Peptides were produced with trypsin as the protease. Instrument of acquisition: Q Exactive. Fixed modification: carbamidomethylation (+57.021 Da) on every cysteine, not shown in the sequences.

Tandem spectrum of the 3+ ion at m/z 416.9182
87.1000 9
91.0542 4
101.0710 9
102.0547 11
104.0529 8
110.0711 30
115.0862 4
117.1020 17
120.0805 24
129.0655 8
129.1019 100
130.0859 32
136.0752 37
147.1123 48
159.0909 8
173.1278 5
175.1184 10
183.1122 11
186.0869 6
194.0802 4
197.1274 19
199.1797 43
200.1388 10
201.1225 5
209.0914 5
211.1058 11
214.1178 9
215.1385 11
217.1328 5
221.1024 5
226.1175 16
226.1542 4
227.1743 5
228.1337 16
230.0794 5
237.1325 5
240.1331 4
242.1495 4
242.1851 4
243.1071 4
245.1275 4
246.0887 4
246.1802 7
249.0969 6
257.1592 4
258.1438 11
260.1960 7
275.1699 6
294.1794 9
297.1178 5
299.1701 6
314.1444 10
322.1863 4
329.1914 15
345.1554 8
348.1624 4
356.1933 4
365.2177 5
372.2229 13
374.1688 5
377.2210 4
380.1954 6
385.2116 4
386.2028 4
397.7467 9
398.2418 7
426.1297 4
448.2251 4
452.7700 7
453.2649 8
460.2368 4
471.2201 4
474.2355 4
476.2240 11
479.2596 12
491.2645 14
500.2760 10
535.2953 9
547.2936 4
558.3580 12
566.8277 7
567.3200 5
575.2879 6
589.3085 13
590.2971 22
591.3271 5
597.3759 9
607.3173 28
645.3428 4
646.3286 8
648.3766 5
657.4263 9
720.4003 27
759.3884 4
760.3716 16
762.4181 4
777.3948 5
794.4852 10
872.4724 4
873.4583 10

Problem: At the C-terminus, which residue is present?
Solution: Lysine, K.

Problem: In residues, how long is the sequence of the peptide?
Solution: 11 residues.

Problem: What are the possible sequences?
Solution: VQVQHVANLIK
P(correct): 0.99

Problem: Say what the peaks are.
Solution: 101.0710 [Imm-Q], 110.0711 [Imm-H], 129.1019 [y1-18], 130.0859 [y1-17], 147.1123 [y1], 200.1388 [a2], 211.1058 [b2-17], 228.1337 [b2], 242.1851 [y2-18], 260.1960 [y2], 299.1701 [int(ANL)], 356.1933 [int(QVQ)], 397.7467 [y7^2+], 453.2649 [y8-17^2+], 558.3580 [y5], 566.8277 [y10-17^2+], 575.2879 [b5-17], 657.4263 [y6], 762.4181 [b7], 794.4852 [y7]

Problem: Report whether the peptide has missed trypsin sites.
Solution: None.

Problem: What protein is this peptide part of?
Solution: PSMD11 (MEDL_53525, A0A8S3U5Z8), residues 286 to 296.